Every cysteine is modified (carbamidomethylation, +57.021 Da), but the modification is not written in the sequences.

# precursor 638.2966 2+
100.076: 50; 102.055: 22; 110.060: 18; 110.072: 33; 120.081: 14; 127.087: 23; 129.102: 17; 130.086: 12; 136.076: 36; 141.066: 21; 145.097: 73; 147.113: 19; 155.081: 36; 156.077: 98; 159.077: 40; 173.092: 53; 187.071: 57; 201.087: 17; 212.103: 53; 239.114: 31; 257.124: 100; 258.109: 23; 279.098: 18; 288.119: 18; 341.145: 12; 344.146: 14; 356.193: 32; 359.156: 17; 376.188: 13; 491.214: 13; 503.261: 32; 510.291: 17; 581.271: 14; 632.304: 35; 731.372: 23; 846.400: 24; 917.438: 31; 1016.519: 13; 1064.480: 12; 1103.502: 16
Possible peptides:
1) ATGEADVEFVTH | secure
Elemental formula: C55H82N14O21; Theoretical neutral mass: 1274.5779 Da; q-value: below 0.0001; Protein's organism: Homo sapiens; Neutral mass: 1274.579 Da; Stretches of unproven order: A1-T2, G3-E4
Fragment annotation: 257.124 y2 | 156.077 y1 | 145.097 a2 | 187.071 internal GE | 173.092 b2 | 212.103 b3-H2O | 159.077 internal TG | 155.081 b2-H2O | 632.304 y5 | 110.072 H immonium | 503.261 y4 | 356.193 y3 | 917.438 y8 | 239.114 y2-H2O | 846.400 y7 | 731.372 y6 | 258.109 internal GEA | 102.055 E immonium | 141.066 internal TG-H2O | 288.119 internal TGE | 201.087 internal EA | 359.156 b4 | 1103.502 y10 | 120.081 F immonium | 344.146 internal DVE | 376.188 internal VEF | 491.214 internal DVEF | 341.145 b4-H2O

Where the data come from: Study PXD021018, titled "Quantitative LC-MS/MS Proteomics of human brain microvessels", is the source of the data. Species: Homo sapiens. Recorded for this sample: material: brain microvessels; extract: tryptic peptides (FASP). Proteolytic enzyme: trypsin. Instrument: Q Exactive HF, HCD.